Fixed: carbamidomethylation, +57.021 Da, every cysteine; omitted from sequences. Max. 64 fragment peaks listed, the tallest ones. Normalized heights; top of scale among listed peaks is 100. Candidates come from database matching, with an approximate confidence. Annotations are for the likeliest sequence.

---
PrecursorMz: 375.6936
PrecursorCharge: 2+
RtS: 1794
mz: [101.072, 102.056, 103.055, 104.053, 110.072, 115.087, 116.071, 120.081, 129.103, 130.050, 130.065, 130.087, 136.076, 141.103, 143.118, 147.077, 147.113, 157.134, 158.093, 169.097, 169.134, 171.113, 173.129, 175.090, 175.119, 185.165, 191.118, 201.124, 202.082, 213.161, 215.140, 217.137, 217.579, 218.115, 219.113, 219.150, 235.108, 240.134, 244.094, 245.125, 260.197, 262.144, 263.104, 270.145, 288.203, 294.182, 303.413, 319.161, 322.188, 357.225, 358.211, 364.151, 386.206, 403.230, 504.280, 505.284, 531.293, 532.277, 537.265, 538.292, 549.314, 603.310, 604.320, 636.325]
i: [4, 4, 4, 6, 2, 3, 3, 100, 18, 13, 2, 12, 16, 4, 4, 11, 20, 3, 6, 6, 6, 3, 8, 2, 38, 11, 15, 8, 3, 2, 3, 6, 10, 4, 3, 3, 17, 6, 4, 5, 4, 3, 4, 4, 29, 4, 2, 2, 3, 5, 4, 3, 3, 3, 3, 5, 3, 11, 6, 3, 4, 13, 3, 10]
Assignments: 147.077 (y1) | 218.115 (y2) | 171.113 (b2) | 386.206 (b5) | 130.050 (y1-NH3) | 143.118 (a2) | 358.211 (a5) | 202.082 (int. GGS) | 101.072 (Q immonium) | 120.081 (F immonium)
Best hit: LGGSAFAQ
How sure: low
Precursor neutral mass: 749.373 Da

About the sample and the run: Digestion: trypsin. Fragmentation mode: HCD.